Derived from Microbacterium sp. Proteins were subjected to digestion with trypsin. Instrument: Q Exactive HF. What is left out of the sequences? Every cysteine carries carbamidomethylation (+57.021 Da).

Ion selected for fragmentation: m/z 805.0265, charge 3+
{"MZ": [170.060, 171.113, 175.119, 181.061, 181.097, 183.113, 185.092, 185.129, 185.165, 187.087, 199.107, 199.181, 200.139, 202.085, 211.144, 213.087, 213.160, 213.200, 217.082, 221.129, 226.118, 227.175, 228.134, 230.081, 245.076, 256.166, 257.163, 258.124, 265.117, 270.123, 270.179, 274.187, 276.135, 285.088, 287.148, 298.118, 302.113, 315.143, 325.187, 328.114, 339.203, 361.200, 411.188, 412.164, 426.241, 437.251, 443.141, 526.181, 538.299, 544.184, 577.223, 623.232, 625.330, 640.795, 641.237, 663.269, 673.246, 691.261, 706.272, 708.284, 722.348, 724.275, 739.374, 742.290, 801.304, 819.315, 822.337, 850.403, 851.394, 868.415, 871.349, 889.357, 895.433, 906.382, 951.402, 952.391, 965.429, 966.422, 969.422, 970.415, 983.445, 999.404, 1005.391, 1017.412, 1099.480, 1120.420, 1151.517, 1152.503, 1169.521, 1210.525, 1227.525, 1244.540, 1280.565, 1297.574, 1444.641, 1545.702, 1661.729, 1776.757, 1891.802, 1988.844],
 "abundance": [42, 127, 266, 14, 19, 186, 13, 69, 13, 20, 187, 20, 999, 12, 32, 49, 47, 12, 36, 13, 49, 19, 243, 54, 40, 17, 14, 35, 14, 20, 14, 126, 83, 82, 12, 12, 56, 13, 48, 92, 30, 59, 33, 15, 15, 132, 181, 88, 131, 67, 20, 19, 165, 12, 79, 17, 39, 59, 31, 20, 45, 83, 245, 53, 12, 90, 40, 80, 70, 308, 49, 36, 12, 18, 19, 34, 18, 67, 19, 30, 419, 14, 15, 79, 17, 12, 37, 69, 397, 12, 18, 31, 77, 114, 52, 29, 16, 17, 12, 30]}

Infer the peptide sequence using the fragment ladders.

Converting the precursor at m/z 805.0265 (3+) to neutral mass gives 2412.058 Da.

Start at 19.018 (water plus a proton) and follow the y series from the C-terminus:
y1 175.119: +156.101 = R
y2 274.187: +99.068 = V
y3 437.251: +163.064 = Y
y4 538.299: +101.048 = T
y5 625.330: +87.031 = S
y6 739.374: +114.044 = N
y7 868.415: +129.041 = E
y8 983.445: +115.030 = D
y9 1169.521: +186.076 = W
y10 1297.574: +128.053 = Q
y11 1444.641: +147.067 = F
y12 1545.702: +101.061 = T
Step from the final y ion to the whole peptide (MH+): 867.36 = a gap of unknown composition

b ladder, read from the N-terminal end, beginning with a proton (1.007):
b2 228.134: +227.127 = perhaps A + R, or L/I + N, or Q + V (order unknown)
b3 325.187: +97.053 = P
b? 969.422: +644.235 = a gap of unknown composition
b? 1244.540: +275.118 = perhaps F + Q, or K + M(+15.99) (order unknown)

Joining the ladders at b 325.187 and y 1545.702: 543.18 = a gap of unknown composition

Together the steps give <gap 227.127>P<gap 543.18>TFQWDENSTYVR, with each open stretch written as its mass.

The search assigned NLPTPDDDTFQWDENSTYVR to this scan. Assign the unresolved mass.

NL weighs 227.127, for the gap of 227.127.
TPDDD weighs 543.181, for the gap of 543.18.
Calculated mass 2412.051 Da; observed 2412.058 Da.

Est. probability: 0.99
Identified fragments: 171.113: internal PT-CO; 175.119: y1; 181.097: internal PT-H2O; 185.092: internal PD-CO; 199.107: internal PT; 200.139: a2; 211.144: internal LP; 213.087: internal PD; 217.082: internal DT; 228.134: b2; 245.076: internal DE; 257.163: y2-NH3; 265.117: internal TY; 274.187: y2; 276.135: internal FQ; 287.148: internal QW-CO; 302.113: internal WD; 315.143: internal QW; 325.187: b3; 328.114: internal PDD; 411.188: internal PTPD; 437.251: y3; 443.141: internal PDDD; 538.299: y4; 625.330: y5; 641.237: internal PTPDDD; 691.261: internal PDDDTF; 722.348: y6-NH3; 739.374: y6; 850.403: y7-H2O; 851.394: y7-NH3; 868.415: y7; 951.402: b9-H2O; 952.391: b9-NH3; 965.429: y8-H2O; 966.422: y8-NH3; 969.422: b9; 983.445: y8; 1151.517: y9-H2O; 1152.503: y9-NH3; 1169.521: y9; 1227.525: b11-NH3; 1244.540: b11; 1280.565: y10-NH3; 1297.574: y10; 1444.641: y11; 1545.702: y12